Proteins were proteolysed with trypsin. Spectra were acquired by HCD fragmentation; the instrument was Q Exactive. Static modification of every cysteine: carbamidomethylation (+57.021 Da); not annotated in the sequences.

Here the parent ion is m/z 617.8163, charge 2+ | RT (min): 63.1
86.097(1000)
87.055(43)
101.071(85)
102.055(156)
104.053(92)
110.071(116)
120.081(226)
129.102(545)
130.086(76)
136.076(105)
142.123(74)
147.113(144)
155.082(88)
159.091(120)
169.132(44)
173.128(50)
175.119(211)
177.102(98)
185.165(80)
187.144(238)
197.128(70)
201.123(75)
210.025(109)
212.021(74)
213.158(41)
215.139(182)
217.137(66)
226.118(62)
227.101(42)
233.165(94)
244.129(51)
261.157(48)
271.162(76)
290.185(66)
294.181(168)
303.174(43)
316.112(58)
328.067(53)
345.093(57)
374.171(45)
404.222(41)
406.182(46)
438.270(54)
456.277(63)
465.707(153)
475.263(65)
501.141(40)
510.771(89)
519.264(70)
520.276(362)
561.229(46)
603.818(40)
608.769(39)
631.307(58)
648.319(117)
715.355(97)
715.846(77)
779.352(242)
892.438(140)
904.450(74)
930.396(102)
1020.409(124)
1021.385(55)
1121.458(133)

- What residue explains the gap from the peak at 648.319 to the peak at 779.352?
  The match is methionine (M): gap 131.033, residue mass 131.040.

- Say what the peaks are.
  175.119 y_1
406.182 y_3
519.264 y_4
648.319 y_5
779.352 y_6
892.438 y_7
510.771 y_8++
456.277 b_4
438.270 b_4-H2O
374.171 int. LME
86.097 imm L/I
102.055 imm E
104.053 imm M

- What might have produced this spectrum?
  VDKLMELACR
Conf.: 99%

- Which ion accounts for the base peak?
  At m/z 86.097 the ion is imm L/I, which denotes the immonium ion of leucine or isoleucine.

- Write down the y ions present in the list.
  y1, y3, y4, y5, y6, y7 and y8.

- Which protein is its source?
  Tetratricopeptide repeat protein 38 (NEMVEDRAFT_v1g157950, A7RFK6), residues 89 to 98.

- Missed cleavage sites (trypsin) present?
  1; cleavage was missed after K3.